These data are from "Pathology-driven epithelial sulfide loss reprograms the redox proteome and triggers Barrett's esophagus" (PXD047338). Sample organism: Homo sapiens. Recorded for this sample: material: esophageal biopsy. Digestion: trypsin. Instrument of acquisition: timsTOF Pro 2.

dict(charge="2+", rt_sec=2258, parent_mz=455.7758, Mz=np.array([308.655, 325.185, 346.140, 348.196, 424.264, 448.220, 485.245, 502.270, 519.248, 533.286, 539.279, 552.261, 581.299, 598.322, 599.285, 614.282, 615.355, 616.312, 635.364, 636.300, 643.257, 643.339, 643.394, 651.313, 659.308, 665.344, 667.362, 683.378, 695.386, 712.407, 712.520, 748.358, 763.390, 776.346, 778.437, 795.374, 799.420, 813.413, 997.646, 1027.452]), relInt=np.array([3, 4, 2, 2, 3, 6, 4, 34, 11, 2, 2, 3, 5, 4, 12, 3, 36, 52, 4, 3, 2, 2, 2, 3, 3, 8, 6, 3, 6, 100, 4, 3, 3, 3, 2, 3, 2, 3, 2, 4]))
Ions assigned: internal-PLN (325.185), y6-NH3²⁺ (348.196), y4-NH3 (485.245), y4 (502.270), y5-NH3 (598.322), y5 (615.355), y6-NH3 (695.386), y6 (712.407)
Candidate peptides:
1. VVPLNVNR | good
Mods: none
Theoretical neutral mass: 909.5396 Da
Precursor error: -2.8 ppm
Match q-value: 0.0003
Protein match: Transmembrane protease serine 11A (TMPRSS11A, Q6ZMR5)
Location: 179-186
Species: Homo sapiens
Order not shown by the fragments: N5-R8